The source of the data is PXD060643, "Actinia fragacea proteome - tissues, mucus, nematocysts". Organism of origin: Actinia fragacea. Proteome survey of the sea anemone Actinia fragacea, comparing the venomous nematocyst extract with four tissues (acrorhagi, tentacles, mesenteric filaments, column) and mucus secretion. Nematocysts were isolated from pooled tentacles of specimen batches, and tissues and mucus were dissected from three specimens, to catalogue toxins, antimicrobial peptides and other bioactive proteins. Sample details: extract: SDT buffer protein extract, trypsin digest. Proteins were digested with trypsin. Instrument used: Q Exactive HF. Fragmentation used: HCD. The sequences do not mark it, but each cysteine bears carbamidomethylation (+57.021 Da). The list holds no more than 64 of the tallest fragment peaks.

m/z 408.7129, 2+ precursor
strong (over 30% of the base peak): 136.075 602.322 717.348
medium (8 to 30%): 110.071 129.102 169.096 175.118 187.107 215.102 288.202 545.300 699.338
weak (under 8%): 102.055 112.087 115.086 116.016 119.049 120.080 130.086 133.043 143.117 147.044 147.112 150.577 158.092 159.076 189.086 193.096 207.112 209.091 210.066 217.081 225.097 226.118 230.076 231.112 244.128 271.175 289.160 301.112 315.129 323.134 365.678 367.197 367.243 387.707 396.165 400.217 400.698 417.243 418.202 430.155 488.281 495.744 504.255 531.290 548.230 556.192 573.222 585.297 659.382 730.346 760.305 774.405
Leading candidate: DVANELR 0.85 / none of these 0.15
Chemical formula: C33H57N11O13
Monoisotopic mass: 815.4137 Da
Error: -3.0 ppm
Share of listed intensity explained: 39%
Precursor neutral mass: 815.411 Da
Order not fixed by the main ion series: D1-V2
Fragment ions:
| m/z | ion |
|---|---|
| 602.322 | y5 |
| 187.107 | a2 |
| 288.202 | y2 |
| 175.118 | y1 |
| 215.102 | b2 |
| 531.290 | y4 |
| 417.243 | y3 |
| 315.129 | internal ANE |
| 102.055 | E immonium |
| 271.175 | y2-NH3 |
| 158.092 | y1-NH3 |
| 585.297 | y5-NH3 |
| 112.087 | R-NH3 immonium |
| 400.217 | y3-NH3 |